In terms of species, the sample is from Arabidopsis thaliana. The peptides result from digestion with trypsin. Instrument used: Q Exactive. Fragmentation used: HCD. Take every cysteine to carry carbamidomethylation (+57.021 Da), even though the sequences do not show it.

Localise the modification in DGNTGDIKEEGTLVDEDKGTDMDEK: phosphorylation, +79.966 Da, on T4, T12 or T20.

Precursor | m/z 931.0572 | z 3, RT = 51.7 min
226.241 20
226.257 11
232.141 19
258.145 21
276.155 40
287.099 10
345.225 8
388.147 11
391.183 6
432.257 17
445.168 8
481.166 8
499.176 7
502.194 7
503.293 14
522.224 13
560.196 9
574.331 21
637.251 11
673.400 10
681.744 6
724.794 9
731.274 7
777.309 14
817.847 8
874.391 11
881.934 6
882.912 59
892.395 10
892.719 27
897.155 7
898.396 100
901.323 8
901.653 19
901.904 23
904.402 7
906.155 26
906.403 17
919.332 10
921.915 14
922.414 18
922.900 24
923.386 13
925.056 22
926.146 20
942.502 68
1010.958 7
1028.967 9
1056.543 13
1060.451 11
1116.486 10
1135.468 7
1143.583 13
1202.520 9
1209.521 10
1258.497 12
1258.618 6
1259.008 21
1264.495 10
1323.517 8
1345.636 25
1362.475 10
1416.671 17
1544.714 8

Answer: T20 (DGNTGDIKEEGTLVDEDKGT[Phospho]DMDEK). What is seen for y(12)(2+) at 731.274, y(11) at 1362.475 and b(15) at 1544.714 fits T20 and does not fit T12. Evidence: b(4) at 388.147, b(11) at 1116.486 and y(11) at 1362.475. Fits T20. Does not fit T4.

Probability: 99%
Ions assigned:
* 258.15 = y(2)-H2O
* 276.16 = y(2)
* 287.10 = b(3)
* 388.15 = b(4)
* 391.18 = y(3)
* 445.17 = b(5)
* 502.19 = y(8)(2+)
* 522.22 = y(4)
* 560.20 = b(6)
* 637.25 = y(5)
* 681.74 = y(11)(2+)
* 731.27 = y(12)(2+)
* 777.31 = y(7)-H3PO4
* 892.72 = y(24)(3+)
* 898.40 = p-H3PO4(3+)
* 925.06 = p-H2O(3+)
* 1010.96 = y(18)-H3PO4(2+)
* 1028.97 = b(20)-H3PO4(2+)
* 1116.49 = b(11)
* 1135.47 = b(21)(2+)
* 1202.52 = y(21)(2+)
* 1209.52 = b(23)-H3PO4(2+)
* 1258.50 = b(23)(2+)
* 1259.01 = b(23)(2+) iso1
* 1264.50 = y(11)-H3PO4
* 1362.48 = y(11)
* 1544.71 = b(15)